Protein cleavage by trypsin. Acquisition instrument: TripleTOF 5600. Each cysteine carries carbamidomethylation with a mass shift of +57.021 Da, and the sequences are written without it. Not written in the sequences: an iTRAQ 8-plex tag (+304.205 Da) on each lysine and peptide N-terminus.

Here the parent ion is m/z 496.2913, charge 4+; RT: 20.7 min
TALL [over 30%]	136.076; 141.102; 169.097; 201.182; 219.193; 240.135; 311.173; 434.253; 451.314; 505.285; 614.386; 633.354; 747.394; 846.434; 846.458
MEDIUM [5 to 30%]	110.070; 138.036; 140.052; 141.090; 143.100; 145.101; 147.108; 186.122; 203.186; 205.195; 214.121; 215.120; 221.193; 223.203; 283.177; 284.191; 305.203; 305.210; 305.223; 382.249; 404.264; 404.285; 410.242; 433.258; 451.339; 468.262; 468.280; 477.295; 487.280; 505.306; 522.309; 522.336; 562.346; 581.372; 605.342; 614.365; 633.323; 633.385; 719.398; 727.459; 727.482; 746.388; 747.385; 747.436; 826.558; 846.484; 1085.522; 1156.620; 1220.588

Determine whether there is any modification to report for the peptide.
The answer is no.

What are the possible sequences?
#1 EAQNVPAAAVLYK [0.99]

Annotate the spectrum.
y1+ +K (451.314); y2+ +Y (614.386); y3+ +L (727.459); b1+ +E (434.253); b2+ +A (505.285); b3+ +Q (633.354); b4+ +N (747.394); b5+ +V (846.458); b9+ (1156.620); b2-H2O+ (487.280); a2+ (477.295); a3+ (605.342); a4+ (719.398); internal PA-CO (141.102); internal PA (169.097); internal PAA (240.135); Y immonium (136.076); tag ion (305.210)

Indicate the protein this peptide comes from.
Malonyl-CoA:ACP transacylase (MAT) domain-containing protein (Ahy_A01g004327, A0A445EVS9), residues 237 to 249; number of other genes with the same peptide: 4.